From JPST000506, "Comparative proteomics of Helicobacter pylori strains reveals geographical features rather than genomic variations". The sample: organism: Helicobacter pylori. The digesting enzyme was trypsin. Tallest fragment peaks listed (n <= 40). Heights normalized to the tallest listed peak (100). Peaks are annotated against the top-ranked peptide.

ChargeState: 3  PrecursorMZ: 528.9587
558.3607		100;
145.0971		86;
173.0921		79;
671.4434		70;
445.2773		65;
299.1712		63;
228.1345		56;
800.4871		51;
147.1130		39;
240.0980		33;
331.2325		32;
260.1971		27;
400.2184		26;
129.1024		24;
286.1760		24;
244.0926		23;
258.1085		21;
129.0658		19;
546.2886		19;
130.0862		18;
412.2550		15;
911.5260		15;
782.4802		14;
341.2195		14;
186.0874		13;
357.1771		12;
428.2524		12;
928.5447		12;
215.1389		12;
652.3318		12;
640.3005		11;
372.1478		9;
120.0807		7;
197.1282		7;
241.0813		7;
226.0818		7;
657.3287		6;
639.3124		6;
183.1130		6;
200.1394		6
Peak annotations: {"147.1130": "y_1", "260.1971": "y_2", "331.2325": "y_3", "445.2773": "y_4", "558.3607": "y_5", "671.4434": "y_6", "800.4871": "y_7", "928.5447": "y_8", "173.0921": "b_2", "286.1760": "b_3", "400.2184": "b_4", "129.1024": "y_1-H2O", "130.0862": "y_1-NH3", "428.2524": "y_4-NH3", "782.4802": "y_7-H2O", "911.5260": "y_8-NH3", "639.3124": "b_6-H2O", "145.0971": "a_2", "186.0874": "internal NA", "200.1394": "internal LN-CO", "226.0818": "internal NE-H2O", "228.1345": "internal LN", "240.0980": "internal EQ-H2O", "244.0926": "internal NE", "258.1085": "internal EQ", "299.1712": "internal ALN", "341.2195": "internal ILN", "357.1771": "internal LNE", "372.1478": "internal NEQ", "412.2550": "internal ILNA"}
Top hit: TALNEQQEILNALK
Confidence: 99%
Also possible: nothing close
Molecular formula: C68H117N19O24 | Calculated monoisotopic mass: 1583.8519 Da | Error: +1.5 ppm | Bonds covered: 11 of 13 | Measured neutral mass: 1583.854 Da | Residues the ladder does not order: T1-A2, E5-Q6